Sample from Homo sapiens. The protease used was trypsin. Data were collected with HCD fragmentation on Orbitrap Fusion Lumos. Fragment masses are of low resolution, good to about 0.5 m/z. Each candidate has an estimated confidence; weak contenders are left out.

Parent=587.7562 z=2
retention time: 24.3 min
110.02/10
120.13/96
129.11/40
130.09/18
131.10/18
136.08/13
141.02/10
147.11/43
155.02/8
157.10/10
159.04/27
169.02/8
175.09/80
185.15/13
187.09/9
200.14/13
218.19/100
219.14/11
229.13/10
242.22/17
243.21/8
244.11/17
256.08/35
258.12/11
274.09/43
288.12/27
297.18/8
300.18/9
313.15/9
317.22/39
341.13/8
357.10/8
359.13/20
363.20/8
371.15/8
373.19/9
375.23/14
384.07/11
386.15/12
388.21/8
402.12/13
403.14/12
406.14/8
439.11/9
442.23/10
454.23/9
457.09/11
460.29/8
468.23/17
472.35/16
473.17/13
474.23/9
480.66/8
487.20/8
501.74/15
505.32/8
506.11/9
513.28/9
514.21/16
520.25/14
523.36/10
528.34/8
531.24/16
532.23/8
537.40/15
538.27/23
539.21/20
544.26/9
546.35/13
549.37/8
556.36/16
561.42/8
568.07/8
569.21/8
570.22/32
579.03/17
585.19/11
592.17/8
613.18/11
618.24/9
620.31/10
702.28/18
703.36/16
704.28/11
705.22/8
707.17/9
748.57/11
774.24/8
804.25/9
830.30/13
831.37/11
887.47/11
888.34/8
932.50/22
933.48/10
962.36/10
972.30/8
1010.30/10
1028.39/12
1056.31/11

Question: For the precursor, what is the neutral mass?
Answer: In daltons, 1173.498, from (m/z − 1.00728) × 2.

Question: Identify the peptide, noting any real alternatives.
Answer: ASDAGAYAC[+47.9847]VAK (probable)

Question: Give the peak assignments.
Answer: y1-H2O at 129.11, imm. Y at 136.08, b2-H2O at 141.02, y1 at 147.11, b2 at 159.04, y2-H2O at 200.14, y2 at 218.19, b3-H2O at 256.08, b3 at 274.09, y3-NH3 at 300.18, y3 at 317.22, b5-H2O at 384.07, b5 at 402.12, y4 at 468.23, y5 at 539.21, precursor-H2O²⁺ at 579.03, b7-H2O at 618.24, y6 at 702.28, y8 or a9 at 830.30, b11 at 1028.39